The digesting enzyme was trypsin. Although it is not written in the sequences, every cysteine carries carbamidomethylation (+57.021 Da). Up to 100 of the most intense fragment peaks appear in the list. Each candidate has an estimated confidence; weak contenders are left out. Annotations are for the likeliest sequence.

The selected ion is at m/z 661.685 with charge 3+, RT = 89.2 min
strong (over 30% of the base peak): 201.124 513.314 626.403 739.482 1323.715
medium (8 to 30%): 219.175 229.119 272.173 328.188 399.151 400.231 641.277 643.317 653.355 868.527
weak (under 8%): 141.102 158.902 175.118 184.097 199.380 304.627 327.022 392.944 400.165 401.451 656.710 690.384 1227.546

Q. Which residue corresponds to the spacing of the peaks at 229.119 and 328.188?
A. The observed gap, 99.069, agrees with the residue mass of valine (V), 99.068.

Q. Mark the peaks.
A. 175.12 -> y1 +R; 272.17 -> y2 +P; 400.23 -> y3 +Q; 513.31 -> y4 +L; 626.40 -> y5 +L; 739.48 -> y6 +L; 868.53 -> y7 +E; 690.38 -> y12++; 229.12 -> b2 +DL; 328.19 -> b3 +V; 201.12 -> a2; 399.15 -> int. PADD; 641.28 -> int. PADDLE

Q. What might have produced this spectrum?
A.
  DLVEFPADDLELLLQPR - near certain

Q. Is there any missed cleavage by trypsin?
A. The peptide contains none.

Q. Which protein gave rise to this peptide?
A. Dedicator of cytokinesis protein 6 (DOCK6, Q96HP0), residues 74 to 90.

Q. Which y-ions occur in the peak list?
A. y1, y2, y3, y4, y5, y6, y7 and y12.

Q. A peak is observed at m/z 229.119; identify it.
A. m/z: 229.119 | Ion: b2 | Description: the first 2 residues (DL), charge 1+